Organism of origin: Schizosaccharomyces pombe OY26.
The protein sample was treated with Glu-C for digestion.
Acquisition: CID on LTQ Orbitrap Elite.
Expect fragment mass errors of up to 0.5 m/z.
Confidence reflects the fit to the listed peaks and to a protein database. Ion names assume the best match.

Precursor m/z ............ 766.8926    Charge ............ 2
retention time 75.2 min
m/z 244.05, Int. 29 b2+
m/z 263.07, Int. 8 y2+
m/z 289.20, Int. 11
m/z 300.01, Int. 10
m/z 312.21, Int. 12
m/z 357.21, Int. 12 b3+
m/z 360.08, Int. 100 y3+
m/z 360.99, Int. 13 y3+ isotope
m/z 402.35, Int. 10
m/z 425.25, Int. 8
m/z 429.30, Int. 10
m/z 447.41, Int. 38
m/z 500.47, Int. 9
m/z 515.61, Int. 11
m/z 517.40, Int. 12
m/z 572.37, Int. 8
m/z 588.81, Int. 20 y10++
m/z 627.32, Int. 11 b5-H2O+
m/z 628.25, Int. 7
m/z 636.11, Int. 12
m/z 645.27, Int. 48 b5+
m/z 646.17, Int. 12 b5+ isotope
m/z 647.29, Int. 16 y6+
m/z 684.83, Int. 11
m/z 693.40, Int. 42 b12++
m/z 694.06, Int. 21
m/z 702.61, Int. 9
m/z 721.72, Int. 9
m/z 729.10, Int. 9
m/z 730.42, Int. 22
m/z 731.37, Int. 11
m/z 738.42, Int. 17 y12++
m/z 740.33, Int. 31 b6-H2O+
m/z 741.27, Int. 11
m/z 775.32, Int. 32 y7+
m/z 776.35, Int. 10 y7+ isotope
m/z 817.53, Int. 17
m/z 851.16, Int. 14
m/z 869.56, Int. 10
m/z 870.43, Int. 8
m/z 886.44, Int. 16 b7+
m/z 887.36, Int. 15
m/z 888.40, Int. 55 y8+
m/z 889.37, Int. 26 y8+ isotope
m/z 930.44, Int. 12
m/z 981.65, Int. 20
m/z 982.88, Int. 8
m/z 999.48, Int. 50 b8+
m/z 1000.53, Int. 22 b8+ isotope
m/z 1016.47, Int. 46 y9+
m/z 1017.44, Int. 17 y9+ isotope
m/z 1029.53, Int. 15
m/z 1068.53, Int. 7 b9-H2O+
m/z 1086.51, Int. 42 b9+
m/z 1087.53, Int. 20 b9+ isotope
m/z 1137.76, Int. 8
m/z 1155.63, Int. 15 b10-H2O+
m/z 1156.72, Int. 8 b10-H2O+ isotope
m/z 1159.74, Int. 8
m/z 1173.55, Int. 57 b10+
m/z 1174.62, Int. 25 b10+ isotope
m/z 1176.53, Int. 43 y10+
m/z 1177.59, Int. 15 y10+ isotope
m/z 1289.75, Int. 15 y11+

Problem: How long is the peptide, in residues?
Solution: Residues: 13.

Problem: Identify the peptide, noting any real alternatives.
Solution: GWIC(+57.02)KIKLSSPDE (high, 99%)

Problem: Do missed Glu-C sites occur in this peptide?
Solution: No site was missed.